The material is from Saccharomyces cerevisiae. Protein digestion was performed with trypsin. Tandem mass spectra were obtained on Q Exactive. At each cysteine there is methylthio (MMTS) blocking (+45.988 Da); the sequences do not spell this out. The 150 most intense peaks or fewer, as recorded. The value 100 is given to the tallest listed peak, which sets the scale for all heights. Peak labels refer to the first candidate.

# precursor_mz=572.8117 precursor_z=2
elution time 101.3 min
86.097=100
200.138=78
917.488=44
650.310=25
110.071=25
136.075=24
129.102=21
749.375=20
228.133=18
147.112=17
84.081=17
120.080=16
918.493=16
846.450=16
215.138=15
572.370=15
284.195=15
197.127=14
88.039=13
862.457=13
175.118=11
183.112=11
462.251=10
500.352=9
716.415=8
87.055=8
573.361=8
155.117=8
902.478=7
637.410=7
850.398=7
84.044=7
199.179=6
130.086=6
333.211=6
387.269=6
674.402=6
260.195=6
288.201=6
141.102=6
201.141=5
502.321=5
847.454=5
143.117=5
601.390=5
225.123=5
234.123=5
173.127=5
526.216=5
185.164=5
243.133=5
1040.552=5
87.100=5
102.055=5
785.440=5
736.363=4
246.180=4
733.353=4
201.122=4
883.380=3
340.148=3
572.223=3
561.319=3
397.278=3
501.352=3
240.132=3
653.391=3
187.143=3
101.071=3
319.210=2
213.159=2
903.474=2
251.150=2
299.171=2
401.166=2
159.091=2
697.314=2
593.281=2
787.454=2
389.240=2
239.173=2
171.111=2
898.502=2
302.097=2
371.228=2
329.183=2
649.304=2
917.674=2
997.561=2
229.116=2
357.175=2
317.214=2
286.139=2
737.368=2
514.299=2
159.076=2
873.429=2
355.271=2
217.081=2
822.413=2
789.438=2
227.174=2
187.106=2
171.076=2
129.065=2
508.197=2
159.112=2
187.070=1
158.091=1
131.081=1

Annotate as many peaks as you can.
- 147.112: y1
- 246.180: y2
- 333.211: y3
- 462.251: y4
- 561.319: y5
- 674.402: y6
- 789.438: y7
- 846.450: y8
- 917.488: y9
- 228.133: b2
- 299.171: b3
- 129.102: y1-H2O
- 130.086: y1-NH3
- 87.055: a1
- 200.138: a2
- 286.139: internal GDL
- 357.175: internal IAGD
- 84.044: imm. E-H2O
- 84.081: imm. K-NH3
- 86.097: imm. L/I
- 88.039: imm. D
- 102.055: imm. E
- 87.100: imm. L/I M+1
- 201.141: a2 M+1
- 847.454: y8 M+1
- 918.493: y9 M+1

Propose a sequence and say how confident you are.
NIAGDLVESVK 99%
Probable co-eluting peptide: ELDADVIEIK (2+, m/z 572.81): b2 243.133, y2 260.195, y3 389.240, y4 502.321, y5 601.390, y6 716.415, y7 787.454, y8 902.478